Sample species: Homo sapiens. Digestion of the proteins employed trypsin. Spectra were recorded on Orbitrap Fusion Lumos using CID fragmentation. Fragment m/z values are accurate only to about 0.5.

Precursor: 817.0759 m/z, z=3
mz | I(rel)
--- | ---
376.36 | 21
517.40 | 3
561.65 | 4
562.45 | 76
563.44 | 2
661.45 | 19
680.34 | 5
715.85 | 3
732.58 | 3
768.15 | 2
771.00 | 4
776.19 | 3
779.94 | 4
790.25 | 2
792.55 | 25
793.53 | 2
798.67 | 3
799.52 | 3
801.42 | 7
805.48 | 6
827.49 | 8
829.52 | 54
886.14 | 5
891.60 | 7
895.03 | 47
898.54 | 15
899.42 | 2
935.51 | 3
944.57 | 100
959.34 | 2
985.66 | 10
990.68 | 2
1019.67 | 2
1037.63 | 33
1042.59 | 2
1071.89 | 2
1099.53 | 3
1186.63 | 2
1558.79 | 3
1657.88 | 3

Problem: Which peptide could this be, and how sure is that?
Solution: [TMT6plex]-TGEYFASGGSDEQVMVWK[TMT6plex] (very high, 99%)

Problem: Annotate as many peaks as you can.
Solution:
- 376.36: y1+
- 517.40: b3+
- 562.45: y2+
- 563.44: y2+ isotope
- 661.45: y3+
- 680.34: b4+
- 715.85: b12++
- 771.00: b13-H2O++
- 779.94: b13++
- 792.55: y4+
- 793.53: y4+ isotope
- 827.49: b5+
- 829.52: b14++
- 891.60: y5+
- 895.03: b15++
- 898.54: b6+
- 899.42: b6+ isotope
- 935.51: b16-H2O++
- 944.57: b16++
- 985.66: b7+
- 1019.67: y6+
- 1037.63: b17++
- 1042.59: b8+
- 1099.53: b9+
- 1186.63: b10+
- 1558.79: b13+
- 1657.88: b14+

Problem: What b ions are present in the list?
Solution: b3, b4, b5, b6, b7, b8, b9, b10, b12, b13, b14, b15, b16 and b17.